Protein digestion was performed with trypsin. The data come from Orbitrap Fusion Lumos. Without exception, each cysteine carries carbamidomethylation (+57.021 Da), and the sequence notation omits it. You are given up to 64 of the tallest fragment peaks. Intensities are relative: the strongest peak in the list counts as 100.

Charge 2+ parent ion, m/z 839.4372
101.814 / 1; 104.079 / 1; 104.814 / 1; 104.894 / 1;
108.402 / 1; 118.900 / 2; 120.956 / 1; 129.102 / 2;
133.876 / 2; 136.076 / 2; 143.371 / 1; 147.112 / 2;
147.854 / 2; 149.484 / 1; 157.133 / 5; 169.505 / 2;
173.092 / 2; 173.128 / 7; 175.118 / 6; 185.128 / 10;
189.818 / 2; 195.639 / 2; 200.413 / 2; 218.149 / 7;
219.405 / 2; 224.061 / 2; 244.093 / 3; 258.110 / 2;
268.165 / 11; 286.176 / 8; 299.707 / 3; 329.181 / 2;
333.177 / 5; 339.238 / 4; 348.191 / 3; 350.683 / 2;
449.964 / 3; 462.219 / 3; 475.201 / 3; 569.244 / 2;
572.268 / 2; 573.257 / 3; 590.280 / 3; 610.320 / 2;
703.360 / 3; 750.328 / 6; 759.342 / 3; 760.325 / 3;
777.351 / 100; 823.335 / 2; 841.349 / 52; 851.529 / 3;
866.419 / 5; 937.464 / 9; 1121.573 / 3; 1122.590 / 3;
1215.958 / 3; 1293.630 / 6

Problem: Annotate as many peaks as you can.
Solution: 147.112 [y1] | 218.149 [y2] | 333.177 [y3] | 462.219 [y4] | 590.280 [y5] | 703.360 [y6] | 866.419 [y7] | 937.464 [y8] | 1121.573 [y10] | 1293.630 [y12] | 185.128 [b2] | 286.176 [b3] | 129.102 [y1-18] | 572.268 [y5-18] | 573.257 [y5-17] | 268.165 [b3-18] | 610.320 [b7-18] | 157.133 [a2] | 244.093 [internal GDA] | 329.181 [internal ATVG] | 348.191 [internal IAY] | 136.076 [imm Y]

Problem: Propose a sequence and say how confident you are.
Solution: IATVGDAIAYIQEN(deam)AK
Match probability: 0.99
Alternatives: none